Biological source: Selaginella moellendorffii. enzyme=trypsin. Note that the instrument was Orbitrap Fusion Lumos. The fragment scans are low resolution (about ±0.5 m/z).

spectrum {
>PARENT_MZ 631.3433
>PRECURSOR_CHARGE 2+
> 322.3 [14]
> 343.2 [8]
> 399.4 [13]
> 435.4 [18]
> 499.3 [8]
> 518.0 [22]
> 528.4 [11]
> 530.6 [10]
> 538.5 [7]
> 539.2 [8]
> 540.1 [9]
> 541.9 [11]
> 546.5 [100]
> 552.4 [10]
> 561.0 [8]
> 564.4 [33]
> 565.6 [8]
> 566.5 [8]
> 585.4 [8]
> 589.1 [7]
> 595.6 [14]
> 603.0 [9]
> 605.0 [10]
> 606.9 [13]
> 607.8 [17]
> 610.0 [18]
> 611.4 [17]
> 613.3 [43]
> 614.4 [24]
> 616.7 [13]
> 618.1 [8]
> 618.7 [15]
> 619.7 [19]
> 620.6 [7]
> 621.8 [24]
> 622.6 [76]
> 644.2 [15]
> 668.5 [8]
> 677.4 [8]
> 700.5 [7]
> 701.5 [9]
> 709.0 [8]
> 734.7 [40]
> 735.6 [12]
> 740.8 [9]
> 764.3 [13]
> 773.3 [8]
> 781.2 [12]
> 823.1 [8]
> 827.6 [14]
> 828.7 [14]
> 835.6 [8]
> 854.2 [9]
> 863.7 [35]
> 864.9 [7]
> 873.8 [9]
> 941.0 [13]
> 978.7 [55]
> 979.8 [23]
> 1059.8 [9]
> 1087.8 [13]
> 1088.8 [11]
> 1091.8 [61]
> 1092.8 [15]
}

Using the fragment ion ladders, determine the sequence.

With a charge of 2+, the precursor at m/z 631.3433 amounts to 1260.672 Da as a neutral molecule.

The y series goes from the C-terminus, and its starting value is water plus a proton (19.018):
y2 322.3: +303.3 = tentatively F + R, or M(+15.99) + R, order unknown
y3 435.4: +113.1 = L/I
y4 564.4: +129.0 = E
y6 734.7: +170.3 = tentatively A + V, or G + L/I, order unknown
y7 863.7: +129.0 = E
y8 978.7: +115.0 = D
y9 1091.8: +113.1 = L/I
From the end of the y ladder to the whole peptide (MH+): 169.9 = tentatively A + V, or G + L/I, order unknown

b series, read from the N-terminus, beginning at a proton (1.007):
b 399.4: +398.4 = residues not identified by this step
b 528.4: +129.0 = E
b 585.4: +57.0 = G
b 827.6: +242.2 = tentatively E + L/I, or K/Q + N, order unknown
b 1087.8: +260.2 = tentatively E + M, or F + L/I, or L/I + M(+15.99), or P + Y, order unknown
MH+ minus water minus the last b ion: 155.9 = R

b 585.4 plus y 564.4 differs from the neutral mass plus two protons by 112.9 = L/I
b 1087.8 plus y 322.3 differs from the neutral mass plus two protons by 147.4 = F

These steps get as far as [169.9 Da]LDEGLELFR, leaving the gaps open. Each L may be isoleucine.

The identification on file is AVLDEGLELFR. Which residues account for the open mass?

Gap 169.9 -> AV (170.106)
Its calculated mass is 1260.671 Da, and the precursor gives 1260.672.

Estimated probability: 99%
Annotation: {"y(2)": 322.3, "b(4)": 399.4, "y(3)": 435.4, "b(5)": 528.4, "y(9)^2+": 546.5, "y(4)": 564.4, "y(4) isotope": 565.6, "b(6)": 585.4, "p-18^2+": 622.6, "y(6)": 734.7, "y(6) isotope": 735.6, "b(8)": 827.6, "y(7)": 863.7, "y(8)": 978.7, "y(8) isotope": 979.8, "b(10)": 1087.8, "y(9)": 1091.8, "y(9) isotope": 1092.8}